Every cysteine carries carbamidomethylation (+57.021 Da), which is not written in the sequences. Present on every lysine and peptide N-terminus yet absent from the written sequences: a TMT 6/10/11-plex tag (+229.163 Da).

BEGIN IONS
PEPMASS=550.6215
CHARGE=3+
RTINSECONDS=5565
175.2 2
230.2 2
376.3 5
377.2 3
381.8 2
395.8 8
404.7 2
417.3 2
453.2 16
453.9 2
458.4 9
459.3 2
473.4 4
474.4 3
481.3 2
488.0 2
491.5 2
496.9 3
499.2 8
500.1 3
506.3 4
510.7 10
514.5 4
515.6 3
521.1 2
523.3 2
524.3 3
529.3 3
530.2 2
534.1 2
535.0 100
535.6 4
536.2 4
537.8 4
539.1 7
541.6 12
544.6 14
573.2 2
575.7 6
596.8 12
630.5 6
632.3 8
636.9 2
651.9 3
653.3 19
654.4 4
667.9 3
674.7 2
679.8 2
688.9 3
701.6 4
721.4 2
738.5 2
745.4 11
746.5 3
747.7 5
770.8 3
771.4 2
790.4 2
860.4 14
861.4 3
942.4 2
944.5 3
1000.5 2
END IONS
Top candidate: YLFHDDGDALVR
Confidence: very high, 99%
Next best: none found
Calculated monoisotopic mass: 1648.8412 Da; Precursor error: +0.9 ppm; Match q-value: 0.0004; Source protein: DUF2428 domain-containing protein (PAPYR_1217, A0ABQ8UUE0); Species: Paratrimastix pyriformis
Fragment assignments:
b4^2+: 395.8
b5^2+: 453.2
y4: 458.4
y4 M+1: 459.3
y9^2+: 499.2
b2: 506.3
b6^2+: 510.7
prec-H2O^3+: 544.6
b8^2+: 596.8
y6: 630.5
b9^2+: 632.3
b3: 653.3
b3 M+1: 654.4
b10^2+: 688.9
y7: 745.4
y7 M+1: 746.5
b4: 790.4
y8: 860.4
y8 M+1: 861.4

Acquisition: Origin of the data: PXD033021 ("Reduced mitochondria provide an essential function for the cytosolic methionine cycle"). The sample analysed here came from Paratrimastix pyriformis. Conditions of this sample: material: cells; tmt channels: differential centrifugation subcellular fractions (LOPIT). Protein digestion was performed with trypsin. The instrument in this experiment was Orbitrap Fusion; ions were fragmented by CID. The fragment scans are low resolution (about ±0.5 m/z).